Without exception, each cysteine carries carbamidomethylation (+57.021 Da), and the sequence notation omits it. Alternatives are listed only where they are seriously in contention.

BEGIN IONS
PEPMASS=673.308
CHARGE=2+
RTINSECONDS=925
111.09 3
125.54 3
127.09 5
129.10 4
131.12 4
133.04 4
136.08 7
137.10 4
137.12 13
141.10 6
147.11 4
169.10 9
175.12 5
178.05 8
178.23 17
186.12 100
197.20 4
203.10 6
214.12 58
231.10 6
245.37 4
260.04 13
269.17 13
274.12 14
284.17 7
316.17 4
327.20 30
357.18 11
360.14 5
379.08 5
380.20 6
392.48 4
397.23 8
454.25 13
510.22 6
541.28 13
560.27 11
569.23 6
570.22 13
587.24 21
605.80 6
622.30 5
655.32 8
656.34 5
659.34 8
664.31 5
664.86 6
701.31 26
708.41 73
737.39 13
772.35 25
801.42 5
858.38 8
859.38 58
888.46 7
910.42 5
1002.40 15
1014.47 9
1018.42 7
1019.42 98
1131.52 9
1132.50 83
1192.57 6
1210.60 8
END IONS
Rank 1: NVLCSACSGQGGK[+8.0142]
How sure: confident, 99%
Bond coverage: 9 of 12
Protein: DnaJ homolog subfamily A member 2 (DNAJA2, O60884)
Protein positions: 140-152
Taxon: Homo sapiens
Fragment assignments: 133.04 is imm C(cam); 137.12 is y1-H2O; 186.12 is a2; 214.12 is b2; 269.17 is y3; 274.12 is int LC; 327.20 is b3; 380.20 is y4-NH3; 397.23 is y4; 454.25 is y5; 510.22 is y10++; 541.28 is y6; 664.31 is p-H2O++; 701.31 is y7; 772.35 is y8; 859.38 is y9; 1002.40 is y10-NH3; 1019.42 is y10; 1132.50 is y11

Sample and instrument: The sample was prepared from Homo sapiens. The study asks how the stress granule nucleator G3BP1 partitions mRNAs and proteins under arsenite-induced oxidative stress in prostate cancer PC-3 cells. For proteomics, APEX proximity labelling compared heavy SILAC cells expressing APEX-G3BP1 with light SILAC cells expressing empty APEX vector, with or without arsenite. Biotinylated proteins were pulled down with streptavidin and the light and heavy samples were mixed per run. Sample details: strain: PC-3; material: cells; extract: streptavidin pull-down of APEX-biotinylated proteins; silac mix: light empty-vector APEX control and heavy APEX-G3BP1. Proteolysis: trypsin. Acquisition details: instrument Orbitrap Fusion Lumos, fragmentation HCD.